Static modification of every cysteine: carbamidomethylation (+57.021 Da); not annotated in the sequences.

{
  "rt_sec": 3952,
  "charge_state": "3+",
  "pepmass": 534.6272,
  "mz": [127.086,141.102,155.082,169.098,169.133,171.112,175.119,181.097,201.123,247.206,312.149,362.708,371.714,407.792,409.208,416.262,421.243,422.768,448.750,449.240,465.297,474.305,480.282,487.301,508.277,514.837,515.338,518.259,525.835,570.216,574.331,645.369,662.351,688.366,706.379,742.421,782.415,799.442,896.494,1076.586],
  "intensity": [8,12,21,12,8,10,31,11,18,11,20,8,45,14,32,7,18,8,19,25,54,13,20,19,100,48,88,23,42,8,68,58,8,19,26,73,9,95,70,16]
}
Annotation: 175.119 y1 +R, 416.262 y3 +QL, 487.301 y4 +A, 574.331 y5 +S, 645.369 y6 +A, 742.421 y7 +P, 371.714 y7++, 799.442 y8 +G, 896.494 y9 +P, 448.750 y9++, 409.208 b4, 508.277 b5 +V, 706.379 b7 +PT, 362.708 y7-H2O++, 782.415 y8-NH3, 1076.586 y11-H2O, 688.366 b7-H2O, 169.133 a2, 480.282 a5, 127.086 internal-PG-CO, 141.102 internal-PA-CO, 155.082 internal-PG, 169.098 internal-PA
Candidate: [Dimethyl]-APDPVPTPGPASAQLR
Match confidence: 0.90
Precursor error: +1.5 ppm
Share of listed intensity explained: 65%
Backbone bonds with an ion: 10 of 15
Measured neutral mass: 1600.860 Da

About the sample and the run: Sample source (organism): Mus musculus. Experimental condition: strain: C57BL/6; material: primary cortical neurons (embryonic, 7 days in vitro); medium: neurobasal medium with B27; extract: N-terminal peptide enrichment (TAILS); fraction: fraction 1. Cleaved with trypsin. Tandem mass spectra were obtained on LTQ Orbitrap by means of HCD fragmentation.